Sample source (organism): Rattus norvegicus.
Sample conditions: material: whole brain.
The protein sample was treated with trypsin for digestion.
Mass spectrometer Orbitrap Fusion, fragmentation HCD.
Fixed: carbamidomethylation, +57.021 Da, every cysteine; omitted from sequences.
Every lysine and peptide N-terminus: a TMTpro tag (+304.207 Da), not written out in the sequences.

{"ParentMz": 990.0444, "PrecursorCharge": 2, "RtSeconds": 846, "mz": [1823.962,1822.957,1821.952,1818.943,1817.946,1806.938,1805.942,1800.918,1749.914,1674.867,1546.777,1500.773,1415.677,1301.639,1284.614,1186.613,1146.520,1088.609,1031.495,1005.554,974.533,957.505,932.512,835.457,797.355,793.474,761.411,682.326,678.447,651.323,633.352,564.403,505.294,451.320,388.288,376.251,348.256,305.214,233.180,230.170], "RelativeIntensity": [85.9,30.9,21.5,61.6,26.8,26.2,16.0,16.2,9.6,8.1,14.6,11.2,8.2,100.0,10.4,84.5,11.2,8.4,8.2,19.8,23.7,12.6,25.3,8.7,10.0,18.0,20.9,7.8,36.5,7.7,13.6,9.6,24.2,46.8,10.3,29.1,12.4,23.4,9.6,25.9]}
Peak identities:
  451.320 y1
  564.403 y2
  678.447 y3
  793.474 y4
  1005.554 y6
  376.251 b1
  505.294 b2
  633.352 b3
  761.411 b4
  974.533 b6
  1186.613 b8
  1301.639 b9
  651.323 b9 2+
  1415.677 b10
  957.505 b6-NH3
  1284.614 b9-NH3
  348.256 a1
  305.214 cleaved tag
ID: AEQQGRPDDNLK - confident
Calculated mass: 1978.0729 Da | Precursor mass error: +0.7 ppm | Explained intensity: 52% | Bonds covered: 9 of 11 | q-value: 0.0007 | Measured neutral mass: 1978.074 Da | Order not shown by the fragments: G5-R6, P7-D8